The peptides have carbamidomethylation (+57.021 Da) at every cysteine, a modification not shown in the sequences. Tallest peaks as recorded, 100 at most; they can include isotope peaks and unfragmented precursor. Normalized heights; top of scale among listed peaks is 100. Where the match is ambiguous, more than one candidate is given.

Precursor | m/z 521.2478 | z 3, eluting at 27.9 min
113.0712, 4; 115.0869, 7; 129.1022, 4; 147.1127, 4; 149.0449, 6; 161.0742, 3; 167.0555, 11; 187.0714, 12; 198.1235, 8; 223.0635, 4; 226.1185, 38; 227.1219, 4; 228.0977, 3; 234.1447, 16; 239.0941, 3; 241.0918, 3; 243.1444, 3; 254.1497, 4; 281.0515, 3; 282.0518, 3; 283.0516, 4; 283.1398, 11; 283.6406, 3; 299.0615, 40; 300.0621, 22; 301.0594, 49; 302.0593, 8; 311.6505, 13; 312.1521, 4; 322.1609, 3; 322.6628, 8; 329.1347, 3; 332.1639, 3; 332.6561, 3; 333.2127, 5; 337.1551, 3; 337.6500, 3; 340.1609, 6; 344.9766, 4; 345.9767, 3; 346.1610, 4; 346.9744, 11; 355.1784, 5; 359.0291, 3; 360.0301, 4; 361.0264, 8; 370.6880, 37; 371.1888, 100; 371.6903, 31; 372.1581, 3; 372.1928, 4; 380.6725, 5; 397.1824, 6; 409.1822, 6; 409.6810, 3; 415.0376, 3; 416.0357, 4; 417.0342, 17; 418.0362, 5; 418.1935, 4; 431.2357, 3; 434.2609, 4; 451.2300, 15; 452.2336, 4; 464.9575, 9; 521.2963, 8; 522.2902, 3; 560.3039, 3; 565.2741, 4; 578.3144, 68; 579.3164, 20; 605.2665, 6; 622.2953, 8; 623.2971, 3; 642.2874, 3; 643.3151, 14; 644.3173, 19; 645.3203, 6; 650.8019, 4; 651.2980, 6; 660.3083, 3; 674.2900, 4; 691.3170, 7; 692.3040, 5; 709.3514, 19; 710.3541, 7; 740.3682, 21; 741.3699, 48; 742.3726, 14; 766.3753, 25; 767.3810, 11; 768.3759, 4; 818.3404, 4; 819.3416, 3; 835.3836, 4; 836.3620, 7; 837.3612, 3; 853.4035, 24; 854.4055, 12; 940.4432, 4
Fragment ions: y1-H2O 129.1022, y1 147.1127, a2 198.1235, b2 226.1185, b2 iso1 227.1219, y2 234.1447, y3 333.2127, int PQN 340.1609, y7(2+) 355.1784, int PQNG 397.1824, y4 434.2609, b4 451.2300, b4 iso1 452.2336, y6-H2O 560.3039, b5 565.2741, y6 578.3144, y6 iso1 579.3164, b6-NH3 605.2665, b6 622.2953, b6 iso1 623.2971, b7-H2O 691.3170, b7-NH3 692.3040, y7 709.3514, y7 iso1 710.3541, y8 766.3753, y8 iso1 767.3810, y9 853.4035, y9 iso1 854.4055, y10 940.4432
Candidates, best first:
* PQPQNGSSGMGSTVSK, probability 0.99
PTMs: none | Formula: C62H104N20O25S | Calculated monoisotopic mass: 1560.7202 Da | Matched intensity: 33% | From protein: Replication protein A 70 kDa DNA-binding subunit (RPA1, P27694) | Location: 142-157 | Species: Homo sapiens | Measured neutral mass: 1560.722 Da | Order taken from the database: P1-Q2, P3-Q4, G11-S12

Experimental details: Taxonomy: Homo sapiens. The peptides come from proteins digested with trypsin. The fragments were produced by HCD.